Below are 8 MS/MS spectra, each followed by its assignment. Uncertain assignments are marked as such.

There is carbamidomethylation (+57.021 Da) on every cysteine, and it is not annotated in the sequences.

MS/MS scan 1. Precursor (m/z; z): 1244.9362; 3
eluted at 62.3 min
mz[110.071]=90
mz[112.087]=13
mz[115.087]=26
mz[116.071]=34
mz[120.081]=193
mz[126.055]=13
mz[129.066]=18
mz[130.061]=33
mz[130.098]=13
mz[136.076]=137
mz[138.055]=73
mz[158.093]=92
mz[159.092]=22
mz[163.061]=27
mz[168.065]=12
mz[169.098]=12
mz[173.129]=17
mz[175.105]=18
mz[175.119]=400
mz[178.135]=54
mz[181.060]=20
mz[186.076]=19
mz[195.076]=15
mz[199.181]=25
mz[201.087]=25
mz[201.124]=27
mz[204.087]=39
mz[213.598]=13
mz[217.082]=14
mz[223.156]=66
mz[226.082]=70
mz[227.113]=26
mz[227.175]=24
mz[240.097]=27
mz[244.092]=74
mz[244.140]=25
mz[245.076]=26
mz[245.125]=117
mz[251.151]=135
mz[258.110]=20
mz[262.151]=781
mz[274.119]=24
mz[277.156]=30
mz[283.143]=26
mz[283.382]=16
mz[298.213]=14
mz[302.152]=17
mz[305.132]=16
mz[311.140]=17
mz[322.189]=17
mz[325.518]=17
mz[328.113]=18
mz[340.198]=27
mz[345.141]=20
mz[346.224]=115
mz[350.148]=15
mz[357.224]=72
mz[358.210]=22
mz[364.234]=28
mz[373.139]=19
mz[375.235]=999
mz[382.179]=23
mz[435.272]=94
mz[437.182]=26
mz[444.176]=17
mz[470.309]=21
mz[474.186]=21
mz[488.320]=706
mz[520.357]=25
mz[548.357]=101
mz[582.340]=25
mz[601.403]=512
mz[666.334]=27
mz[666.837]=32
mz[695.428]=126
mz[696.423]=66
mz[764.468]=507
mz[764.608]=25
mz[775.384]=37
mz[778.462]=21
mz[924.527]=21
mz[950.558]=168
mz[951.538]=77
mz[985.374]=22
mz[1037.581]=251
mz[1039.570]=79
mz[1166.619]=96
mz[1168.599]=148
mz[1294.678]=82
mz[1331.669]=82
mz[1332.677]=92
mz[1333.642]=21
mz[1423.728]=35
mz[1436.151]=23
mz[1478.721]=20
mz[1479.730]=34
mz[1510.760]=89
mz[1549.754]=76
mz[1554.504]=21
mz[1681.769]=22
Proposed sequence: HLIALFTQDEYFAMVAENESEQESWYLLLSR
Assignment confidence: 99%
Precursor mass error: +1.3 ppm | Protein match: Insulin receptor substrate 4 (IRS4, O14654) | Position in protein: 166-196 | Taxon: Homo sapiens
Peak assignments: 175.119 -> y1, 262.151 -> y2, 375.235 -> y3, 488.320 -> y4, 601.403 -> y5, 764.468 -> y6, 950.558 -> y7, 1037.581 -> y8, 1166.619 -> y9, 1294.678 -> y10, 1423.728 -> y11, 1510.760 -> y12, 251.151 -> b2, 364.234 -> b3, 435.272 -> b4, 548.357 -> b5, 695.428 -> b6, 924.527 -> b8, 1039.570 -> b9, 1168.599 -> b10, 1331.669 -> b11, 666.334 -> b11(2+), 1478.721 -> b12, 1549.754 -> b13, 775.384 -> b13(2+), 158.093 -> y1-NH3, 244.140 -> y2-H2O, 245.125 -> y2-NH3, 357.224 -> y3-H2O, 358.210 -> y3-NH3, 470.309 -> y4-H2O, 346.224 -> b3-H2O, 778.462 -> b7-H2O, 223.156 -> a2, 520.357 -> a5, 173.129 -> internal LS-CO, 199.181 -> internal LI-CO, 201.087 -> internal AE, 201.124 -> internal LS, 217.082 -> internal ES, 227.175 -> internal LI, 240.097 -> internal EQ-H2O, 244.092 -> internal QD, 245.076 -> internal DE, 258.110 -> internal EQ, 274.119 -> internal SW, 277.156 -> internal YL, 283.143 -> internal YF-CO, 298.213 -> internal LIA, 302.152 -> internal AMV, 311.140 -> internal YF, 345.141 -> internal TQD, 350.148 -> internal WY, 373.139 -> internal QDE, 382.179 -> internal YFA, 437.182 -> internal SWY, 444.176 -> internal AENE, 474.186 -> internal TQDE, 110.071 -> imm. H, 112.087 -> imm. R-NH3, 120.081 -> imm. F, 136.076 -> imm. Y, 159.092 -> imm. W, 666.837 -> b11(2+) 13C, 1332.677 -> b11 13C, 1479.730 -> b12 13C

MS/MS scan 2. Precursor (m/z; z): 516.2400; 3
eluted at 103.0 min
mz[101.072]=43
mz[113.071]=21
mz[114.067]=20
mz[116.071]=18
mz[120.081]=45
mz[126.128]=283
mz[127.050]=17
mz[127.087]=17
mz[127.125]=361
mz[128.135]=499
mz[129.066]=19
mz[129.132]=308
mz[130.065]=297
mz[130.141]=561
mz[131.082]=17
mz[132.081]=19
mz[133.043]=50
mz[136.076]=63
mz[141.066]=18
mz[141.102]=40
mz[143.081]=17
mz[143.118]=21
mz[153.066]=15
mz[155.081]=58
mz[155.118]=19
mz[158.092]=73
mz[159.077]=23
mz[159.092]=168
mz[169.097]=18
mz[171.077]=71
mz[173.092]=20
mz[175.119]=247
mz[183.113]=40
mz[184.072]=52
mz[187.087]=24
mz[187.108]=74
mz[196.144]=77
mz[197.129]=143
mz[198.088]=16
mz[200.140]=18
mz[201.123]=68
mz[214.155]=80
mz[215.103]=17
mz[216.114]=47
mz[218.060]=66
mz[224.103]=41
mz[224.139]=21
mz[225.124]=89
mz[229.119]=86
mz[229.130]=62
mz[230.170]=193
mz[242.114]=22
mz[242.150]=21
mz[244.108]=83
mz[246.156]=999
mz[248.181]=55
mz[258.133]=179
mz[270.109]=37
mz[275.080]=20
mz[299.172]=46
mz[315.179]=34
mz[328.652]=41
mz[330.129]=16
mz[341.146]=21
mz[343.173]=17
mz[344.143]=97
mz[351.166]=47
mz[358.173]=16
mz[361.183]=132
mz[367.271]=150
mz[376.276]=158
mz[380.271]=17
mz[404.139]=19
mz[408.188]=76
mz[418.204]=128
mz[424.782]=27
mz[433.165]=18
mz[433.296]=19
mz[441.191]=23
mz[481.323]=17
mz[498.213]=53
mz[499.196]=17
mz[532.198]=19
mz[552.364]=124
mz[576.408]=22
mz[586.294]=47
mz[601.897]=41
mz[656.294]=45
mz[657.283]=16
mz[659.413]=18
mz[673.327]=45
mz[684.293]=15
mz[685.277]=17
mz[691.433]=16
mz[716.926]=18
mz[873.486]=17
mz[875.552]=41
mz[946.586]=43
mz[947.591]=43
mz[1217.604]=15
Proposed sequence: QLGCGWATSAPGN[+0.9840]AR
Assignment confidence: 99%
Precursor mass error: -0.8 ppm | Protein match: Scavenger receptor cysteine-rich domain-containing protein DMBT1 (DMBT1, Q9UGM3) | Taxon: Homo sapiens
Peak assignments: 175.119 -> y1, 246.156 -> y2, 361.183 -> y3, 418.204 -> y4, 258.133 -> y5(2+), 586.294 -> y6, 673.327 -> y7, 242.150 -> b2, 299.172 -> b3, 158.092 -> y1-NH3, 229.130 -> y2-NH3, 343.173 -> y3-H2O, 656.294 -> y7-NH3, 328.652 -> y7-NH3(2+), 224.139 -> b2-H2O, 225.124 -> b2-NH3, 441.191 -> b4-H2O, 498.213 -> b5-H2O, 499.196 -> b5-NH3, 684.293 -> b6-H2O, 685.277 -> b6-NH3, 101.072 -> a1, 214.155 -> a2, 270.109 -> internal PGN[+0.9840], 275.080 -> internal GCG, 341.146 -> internal APGN[+0.9840], 404.139 -> internal CGW, 133.043 -> imm. C(cam), 159.092 -> imm. W

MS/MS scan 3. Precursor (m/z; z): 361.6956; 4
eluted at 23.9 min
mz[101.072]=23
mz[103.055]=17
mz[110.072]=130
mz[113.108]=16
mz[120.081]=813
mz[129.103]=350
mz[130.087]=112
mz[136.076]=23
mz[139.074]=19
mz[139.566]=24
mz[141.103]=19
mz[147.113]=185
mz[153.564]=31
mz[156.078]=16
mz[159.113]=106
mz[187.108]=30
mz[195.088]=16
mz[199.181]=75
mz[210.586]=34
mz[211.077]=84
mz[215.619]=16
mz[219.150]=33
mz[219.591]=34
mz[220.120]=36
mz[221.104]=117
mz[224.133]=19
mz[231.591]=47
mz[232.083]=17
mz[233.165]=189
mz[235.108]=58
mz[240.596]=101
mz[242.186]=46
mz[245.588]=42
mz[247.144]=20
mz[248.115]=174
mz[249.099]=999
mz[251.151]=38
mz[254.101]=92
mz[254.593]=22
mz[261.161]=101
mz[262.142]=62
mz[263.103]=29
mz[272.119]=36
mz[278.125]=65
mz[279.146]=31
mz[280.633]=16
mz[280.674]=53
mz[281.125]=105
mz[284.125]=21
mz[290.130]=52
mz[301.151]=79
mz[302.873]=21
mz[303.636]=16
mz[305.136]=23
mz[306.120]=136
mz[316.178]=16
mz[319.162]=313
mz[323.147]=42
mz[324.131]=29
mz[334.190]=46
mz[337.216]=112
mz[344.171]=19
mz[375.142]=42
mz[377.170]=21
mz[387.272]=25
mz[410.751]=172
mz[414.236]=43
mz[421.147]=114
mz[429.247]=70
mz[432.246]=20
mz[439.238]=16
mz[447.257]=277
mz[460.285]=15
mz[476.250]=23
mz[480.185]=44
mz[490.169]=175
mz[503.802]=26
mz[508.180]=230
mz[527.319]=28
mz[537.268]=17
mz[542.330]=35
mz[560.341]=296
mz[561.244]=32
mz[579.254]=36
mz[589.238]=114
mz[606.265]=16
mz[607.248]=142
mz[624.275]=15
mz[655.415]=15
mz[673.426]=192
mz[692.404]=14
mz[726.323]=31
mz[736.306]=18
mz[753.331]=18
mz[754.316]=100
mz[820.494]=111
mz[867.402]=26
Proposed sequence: QGHN[+0.9840]SVFLIKGDK
Assignment confidence: 98%
Precursor mass error: +1.0 ppm | Protein match: Hemopexin (HPX, P02790) | Position in protein: 103-115 | Taxon: Homo sapiens
Peak assignments: 147.113 -> y1, 262.142 -> y2, 319.162 -> y3, 447.257 -> y4, 224.133 -> y4(2+), 560.341 -> y5, 280.674 -> y5(2+), 673.426 -> y6, 337.216 -> y6(2+), 820.494 -> y7, 410.751 -> y7(2+), 460.285 -> y8(2+), 503.802 -> y9(2+), 439.238 -> y12(3+), 323.147 -> b3, 219.591 -> b4(2+), 624.275 -> b6, 129.103 -> y1-H2O, 130.087 -> y1-NH3, 301.151 -> y3-H2O, 429.247 -> y4-H2O, 215.619 -> y4-NH3(2+), 542.330 -> y5-H2O, 655.415 -> y6-H2O, 305.136 -> b3-H2O, 306.120 -> b3-NH3, 153.564 -> b3-NH3(2+), 421.147 -> b4-NH3, 210.586 -> b4-H2O(2+), 211.077 -> b4-NH3(2+), 508.180 -> b5-NH3, 254.101 -> b5-H2O(2+), 254.593 -> b5-NH3(2+), 606.265 -> b6-H2O, 607.248 -> b6-NH3, 303.636 -> b6-H2O(2+), 753.331 -> b7-H2O, 754.316 -> b7-NH3, 377.170 -> b7-H2O(2+), 867.402 -> b8-NH3, 101.072 -> a1, 159.113 -> internal SV-CO, 187.108 -> internal SV, 195.088 -> internal GH, 219.150 -> internal VF-CO, 233.165 -> internal FL-CO, 242.186 -> internal IK, 247.144 -> internal VF, 261.161 -> internal FL, 414.236 -> internal IKGD, 110.072 -> imm. H, 120.081 -> imm. F

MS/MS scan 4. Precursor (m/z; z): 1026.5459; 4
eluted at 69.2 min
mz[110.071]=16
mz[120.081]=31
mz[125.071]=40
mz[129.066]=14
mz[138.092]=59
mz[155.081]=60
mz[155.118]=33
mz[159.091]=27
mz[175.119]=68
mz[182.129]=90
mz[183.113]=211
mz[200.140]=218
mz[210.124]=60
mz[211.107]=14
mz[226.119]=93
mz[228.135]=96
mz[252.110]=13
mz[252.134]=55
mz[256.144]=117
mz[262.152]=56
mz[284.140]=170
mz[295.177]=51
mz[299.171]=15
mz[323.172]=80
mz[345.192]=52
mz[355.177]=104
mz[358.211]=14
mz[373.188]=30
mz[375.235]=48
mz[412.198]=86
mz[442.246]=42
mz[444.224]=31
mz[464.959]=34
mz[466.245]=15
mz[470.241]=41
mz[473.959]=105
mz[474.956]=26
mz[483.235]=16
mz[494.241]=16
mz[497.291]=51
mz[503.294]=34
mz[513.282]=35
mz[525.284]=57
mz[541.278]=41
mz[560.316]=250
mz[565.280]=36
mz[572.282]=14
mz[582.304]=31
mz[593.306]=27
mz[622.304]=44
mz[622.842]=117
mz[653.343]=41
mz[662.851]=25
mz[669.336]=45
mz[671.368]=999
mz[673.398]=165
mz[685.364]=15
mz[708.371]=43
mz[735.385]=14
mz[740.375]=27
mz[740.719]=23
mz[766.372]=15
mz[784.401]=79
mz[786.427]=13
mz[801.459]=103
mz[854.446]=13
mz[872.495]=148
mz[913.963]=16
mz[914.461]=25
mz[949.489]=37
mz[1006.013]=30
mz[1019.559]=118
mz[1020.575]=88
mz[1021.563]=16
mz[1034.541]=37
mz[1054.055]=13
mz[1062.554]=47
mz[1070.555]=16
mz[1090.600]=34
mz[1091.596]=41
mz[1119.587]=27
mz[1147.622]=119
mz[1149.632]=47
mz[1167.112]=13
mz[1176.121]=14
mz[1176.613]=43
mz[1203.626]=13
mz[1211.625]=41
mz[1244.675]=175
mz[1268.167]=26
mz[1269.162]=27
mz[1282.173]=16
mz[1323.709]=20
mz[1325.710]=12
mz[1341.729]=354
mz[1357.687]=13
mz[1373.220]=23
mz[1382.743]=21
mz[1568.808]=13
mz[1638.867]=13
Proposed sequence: QVPWAGIGAMPALHTLNLDHNLIDALPPGAFAQLGQLSR
Assignment confidence: 90%
Precursor mass error: -0.7 ppm | Protein match: Leucine-rich repeat and fibronectin type-III domain-containing protein 4 (LRFN4, Q6PJG9) | Position in protein: 159-197 | Taxon: Homo sapiens
Peak assignments: 175.119 -> y1, 262.152 -> y2, 375.235 -> y3, 503.294 -> y4, 560.316 -> y5, 673.398 -> y6, 801.459 -> y7, 872.495 -> y8, 1019.559 -> y9, 1090.600 -> y10, 1147.622 -> y11, 1244.675 -> y12, 622.842 -> y12(2+), 1341.729 -> y13, 671.368 -> y13(2+), 1325.710 -> y38(3+), 228.135 -> b2, 582.304 -> b5, 708.371 -> b20(3+), 358.211 -> y3-NH3, 1323.709 -> y13-H2O, 662.851 -> y13-NH3(2+), 1638.867 -> y31-H2O(2+), 210.124 -> b2-H2O, 211.107 -> b2-NH3, 494.241 -> b4-NH3, 565.280 -> b5-NH3, 622.304 -> b6-NH3, 735.385 -> b7-NH3, 1373.220 -> b26-NH3(2+), 200.140 -> a2, 129.066 -> internal AG, 155.081 -> internal PG, 226.119 -> internal PGA, 252.110 -> internal HN, 252.134 -> internal PPG, 256.144 -> internal PW-CO, 284.140 -> internal PW, 299.171 -> internal QLG, 323.172 -> internal PPGA, 355.177 -> internal PWA, 373.188 -> internal IGAM, 412.198 -> internal PWAG, 444.224 -> internal PGAFA, 466.245 -> internal HTLN, 470.241 -> internal PPGAF, 525.284 -> internal PWAGI, 541.278 -> internal PPGAFA, 572.282 -> internal PGAFAQ, 110.071 -> imm. H, 120.081 -> imm. F, 159.091 -> imm. W, 1091.596 -> y10 13C

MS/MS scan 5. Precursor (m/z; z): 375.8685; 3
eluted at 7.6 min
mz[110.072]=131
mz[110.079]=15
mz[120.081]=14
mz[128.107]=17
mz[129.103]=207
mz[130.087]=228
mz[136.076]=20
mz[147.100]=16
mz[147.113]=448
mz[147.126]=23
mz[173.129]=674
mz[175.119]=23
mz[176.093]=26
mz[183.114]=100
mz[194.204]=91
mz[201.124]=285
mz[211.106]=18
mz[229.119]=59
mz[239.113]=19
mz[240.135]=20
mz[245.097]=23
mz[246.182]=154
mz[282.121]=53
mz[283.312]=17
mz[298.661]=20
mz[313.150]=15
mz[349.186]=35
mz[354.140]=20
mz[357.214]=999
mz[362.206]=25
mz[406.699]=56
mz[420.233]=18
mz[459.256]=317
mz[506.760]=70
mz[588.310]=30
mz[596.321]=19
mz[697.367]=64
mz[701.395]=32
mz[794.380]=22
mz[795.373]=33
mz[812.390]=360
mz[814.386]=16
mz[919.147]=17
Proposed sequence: AELNTHVN[+0.9840]VK
Assignment confidence: 40%
Other contenders: ISLFEGANFK, 10%; AELN[+0.9840]THVNVK, 10%; other, 40%
Peak assignments (first sequence): 147.113 -> y1, 246.182 -> y2, 129.103 -> y1-H2O, 130.087 -> y1-NH3, 110.072 -> imm. H

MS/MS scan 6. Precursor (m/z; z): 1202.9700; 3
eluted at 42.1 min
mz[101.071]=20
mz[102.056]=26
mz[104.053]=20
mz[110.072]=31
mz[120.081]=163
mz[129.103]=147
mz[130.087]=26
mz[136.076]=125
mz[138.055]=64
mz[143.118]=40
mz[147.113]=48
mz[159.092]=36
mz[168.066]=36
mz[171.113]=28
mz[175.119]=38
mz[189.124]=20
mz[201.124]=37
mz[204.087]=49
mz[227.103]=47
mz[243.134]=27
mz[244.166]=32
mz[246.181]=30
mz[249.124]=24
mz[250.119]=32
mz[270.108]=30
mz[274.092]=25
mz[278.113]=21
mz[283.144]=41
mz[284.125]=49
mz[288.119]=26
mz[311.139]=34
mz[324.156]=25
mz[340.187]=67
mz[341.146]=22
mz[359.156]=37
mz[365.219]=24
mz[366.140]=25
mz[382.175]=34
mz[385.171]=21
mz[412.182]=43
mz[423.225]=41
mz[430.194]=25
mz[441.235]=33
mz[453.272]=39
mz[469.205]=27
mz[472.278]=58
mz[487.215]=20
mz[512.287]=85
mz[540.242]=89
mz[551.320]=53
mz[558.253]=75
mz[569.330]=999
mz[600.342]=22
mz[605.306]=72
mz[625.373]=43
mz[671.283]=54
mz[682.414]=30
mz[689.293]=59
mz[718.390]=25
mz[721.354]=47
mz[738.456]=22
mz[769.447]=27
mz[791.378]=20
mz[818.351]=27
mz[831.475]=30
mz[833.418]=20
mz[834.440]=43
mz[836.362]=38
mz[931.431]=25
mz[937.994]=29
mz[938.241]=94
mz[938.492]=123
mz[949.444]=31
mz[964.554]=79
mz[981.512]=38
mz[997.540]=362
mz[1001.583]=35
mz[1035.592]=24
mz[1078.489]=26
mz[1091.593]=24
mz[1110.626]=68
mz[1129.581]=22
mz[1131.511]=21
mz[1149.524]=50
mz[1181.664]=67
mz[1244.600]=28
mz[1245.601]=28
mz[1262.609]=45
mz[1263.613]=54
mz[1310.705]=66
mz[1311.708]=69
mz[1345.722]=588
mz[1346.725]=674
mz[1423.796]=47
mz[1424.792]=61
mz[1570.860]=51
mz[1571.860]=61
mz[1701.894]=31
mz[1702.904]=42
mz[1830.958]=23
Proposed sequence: [+43.0058]-AVHKAVLTIDEKGTEAAGAMFLEAIPMSIPPEVK
Assignment confidence: 85%
Other contenders: other, 15%
Precursor mass error: +1.2 ppm | Protein match: Alpha-1-antitrypsin (SERPINA1, P01009) | Position in protein: 356-389 | Taxon: Homo sapiens
Peak assignments: 147.113 -> y1, 246.181 -> y2, 472.278 -> y4, 569.330 -> y5, 682.414 -> y6, 769.447 -> y7, 997.540 -> y9, 1110.626 -> y10, 1181.664 -> y11, 1310.705 -> y12, 1423.796 -> y13, 1570.860 -> y14, 1701.894 -> y15, 129.103 -> y1-H2O, 130.087 -> y1-NH3, 551.320 -> y5-H2O, 143.118 -> internal AV-CO, 171.113 -> internal AV, 201.124 -> internal SI, 227.103 -> internal PE, 243.134 -> internal LE, 270.108 -> internal GTE-H2O, 288.119 -> internal GTE, 324.156 -> internal PPE, 359.156 -> internal GTEA, 423.225 -> internal PPEV, 430.194 -> internal DEKG, 102.056 -> imm. E, 104.053 -> imm. M, 110.072 -> imm. H, 120.081 -> imm. F, 1311.708 -> y12 13C, 1424.792 -> y13 13C, 1571.860 -> y14 13C, 1702.904 -> y15 13C

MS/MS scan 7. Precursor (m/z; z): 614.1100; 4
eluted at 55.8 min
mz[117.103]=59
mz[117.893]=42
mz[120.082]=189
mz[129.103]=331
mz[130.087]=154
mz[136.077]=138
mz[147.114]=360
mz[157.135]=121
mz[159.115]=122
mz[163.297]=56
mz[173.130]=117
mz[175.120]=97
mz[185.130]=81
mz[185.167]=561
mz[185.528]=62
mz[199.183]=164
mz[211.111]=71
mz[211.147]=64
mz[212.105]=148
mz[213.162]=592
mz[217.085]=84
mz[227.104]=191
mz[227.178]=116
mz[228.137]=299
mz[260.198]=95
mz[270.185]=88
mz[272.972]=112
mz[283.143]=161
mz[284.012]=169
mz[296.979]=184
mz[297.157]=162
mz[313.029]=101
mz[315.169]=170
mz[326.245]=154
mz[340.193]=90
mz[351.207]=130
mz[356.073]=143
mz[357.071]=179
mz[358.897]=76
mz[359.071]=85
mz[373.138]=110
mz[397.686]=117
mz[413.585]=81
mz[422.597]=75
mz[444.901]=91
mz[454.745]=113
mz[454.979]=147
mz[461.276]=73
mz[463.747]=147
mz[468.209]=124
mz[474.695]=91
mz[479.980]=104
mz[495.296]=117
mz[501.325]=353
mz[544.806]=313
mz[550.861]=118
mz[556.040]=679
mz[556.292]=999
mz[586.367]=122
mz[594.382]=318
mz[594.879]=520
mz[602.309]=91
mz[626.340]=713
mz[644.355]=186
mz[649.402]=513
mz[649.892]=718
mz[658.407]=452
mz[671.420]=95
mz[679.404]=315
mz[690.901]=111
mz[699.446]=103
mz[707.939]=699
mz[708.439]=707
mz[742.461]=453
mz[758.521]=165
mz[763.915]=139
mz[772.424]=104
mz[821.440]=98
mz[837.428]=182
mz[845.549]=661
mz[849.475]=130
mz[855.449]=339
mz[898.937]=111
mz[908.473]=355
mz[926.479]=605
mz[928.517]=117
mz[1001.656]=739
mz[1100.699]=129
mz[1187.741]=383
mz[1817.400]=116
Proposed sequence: EGVKVMPNAIVQSVGVSSGKLLIK
Assignment confidence: 90%
Precursor mass error: +0.9 ppm | Protein match: Apoptosis-inducing factor 1, mitochondrial (AIFM1, O95831) | Position in protein: 359-382 | Taxon: Homo sapiens
Peak assignments: 147.114 -> y1, 260.198 -> y2, 758.521 -> y7, 845.549 -> y8, 1001.656 -> y10, 501.325 -> y10(2+), 1100.699 -> y11, 550.861 -> y11(2+), 1187.741 -> y12, 594.382 -> y12(2+), 658.407 -> y13(2+), 707.939 -> y14(2+), 644.355 -> b6, 855.449 -> b8, 926.479 -> b9, 463.747 -> b9(2+), 129.103 -> y1-H2O, 130.087 -> y1-NH3, 649.402 -> y13-H2O(2+), 649.892 -> y13-NH3(2+), 495.296 -> b5-H2O, 626.340 -> b6-H2O, 837.428 -> b8-H2O, 908.473 -> b9-H2O, 454.745 -> b9-H2O(2+), 283.143 -> internal PNA, 297.157 -> internal VQS-H2O, 315.169 -> internal VQS, 708.439 -> y14(2+) 13C

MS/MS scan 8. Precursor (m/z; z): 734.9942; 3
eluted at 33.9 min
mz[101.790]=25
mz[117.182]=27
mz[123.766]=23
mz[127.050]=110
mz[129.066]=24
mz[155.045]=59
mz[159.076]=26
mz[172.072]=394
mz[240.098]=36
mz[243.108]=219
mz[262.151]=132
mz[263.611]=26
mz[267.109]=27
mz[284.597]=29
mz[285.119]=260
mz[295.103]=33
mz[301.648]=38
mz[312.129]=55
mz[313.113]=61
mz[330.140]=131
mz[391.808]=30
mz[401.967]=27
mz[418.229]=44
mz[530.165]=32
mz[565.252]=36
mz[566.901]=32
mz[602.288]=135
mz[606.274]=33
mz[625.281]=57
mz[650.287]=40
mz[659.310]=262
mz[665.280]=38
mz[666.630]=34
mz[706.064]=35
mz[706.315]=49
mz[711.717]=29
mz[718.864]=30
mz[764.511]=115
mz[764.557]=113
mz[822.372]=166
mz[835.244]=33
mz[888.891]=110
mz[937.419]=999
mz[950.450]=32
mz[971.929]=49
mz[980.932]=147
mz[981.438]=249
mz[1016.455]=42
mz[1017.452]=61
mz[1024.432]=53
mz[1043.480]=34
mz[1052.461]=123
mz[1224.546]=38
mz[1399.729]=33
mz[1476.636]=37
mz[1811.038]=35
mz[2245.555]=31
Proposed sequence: GNASPGAATHDSLSDYGPQDSR
Assignment confidence: 99%
Precursor mass error: +1.5 ppm | Protein match: Transcription factor 20 (TCF20, Q9UGU0) | Position in protein: 963-984 | Taxon: Homo sapiens
Peak assignments: 262.151 -> y2, 602.288 -> y5, 301.648 -> y5(2+), 659.310 -> y6, 822.372 -> y7, 1024.432 -> y9, 1224.546 -> y11, 1476.636 -> y13, 888.891 -> y17(2+), 980.932 -> y19(2+), 1016.455 -> y20(2+), 172.072 -> b2, 243.108 -> b3, 330.140 -> b4, 971.929 -> y19-H2O(2+), 155.045 -> b2-NH3, 312.129 -> b4-H2O, 313.113 -> b4-NH3, 625.281 -> b14-NH3(2+), 129.066 -> internal GA, 159.076 -> internal AS, 981.438 -> y19(2+) 13C

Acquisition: The origin of the sample is Homo sapiens. For digestion, trypsin was used. The fragmentation method was HCD.